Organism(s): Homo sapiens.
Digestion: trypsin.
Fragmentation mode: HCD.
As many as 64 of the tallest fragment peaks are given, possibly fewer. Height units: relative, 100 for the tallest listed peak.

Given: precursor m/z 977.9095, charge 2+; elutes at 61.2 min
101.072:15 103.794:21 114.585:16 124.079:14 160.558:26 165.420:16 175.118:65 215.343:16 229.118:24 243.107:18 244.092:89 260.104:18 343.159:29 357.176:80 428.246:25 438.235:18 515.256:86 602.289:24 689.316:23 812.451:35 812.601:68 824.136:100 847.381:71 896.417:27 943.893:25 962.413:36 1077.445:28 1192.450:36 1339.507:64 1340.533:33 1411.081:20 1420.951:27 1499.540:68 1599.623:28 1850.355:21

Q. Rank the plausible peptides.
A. LN[Deamidated]QVC[Carbamidomethyl]FDDDGTSSPQDR
Chance of being right: 98%

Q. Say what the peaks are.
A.
101.072	Imm-Q
175.118	y1
229.118	b2
343.159	int N[Deamidated]QV
357.176	b3
438.235	b4-18
515.256	y4
602.289	y5
689.316	y6
847.381	y8
962.413	y9
1077.445	y10

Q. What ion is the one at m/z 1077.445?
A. The annotation at m/z 1077.445 is y10, which stands for the last 10 residues (DDGTSSPQDR), charge 1+.

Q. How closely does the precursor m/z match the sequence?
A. The calculated m/z comes out at 977.9078, for an error of +1.7 ppm.

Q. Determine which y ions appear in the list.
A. y1, y4, y5, y6, y8, y9 and y10.

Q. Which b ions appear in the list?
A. b2 and b3.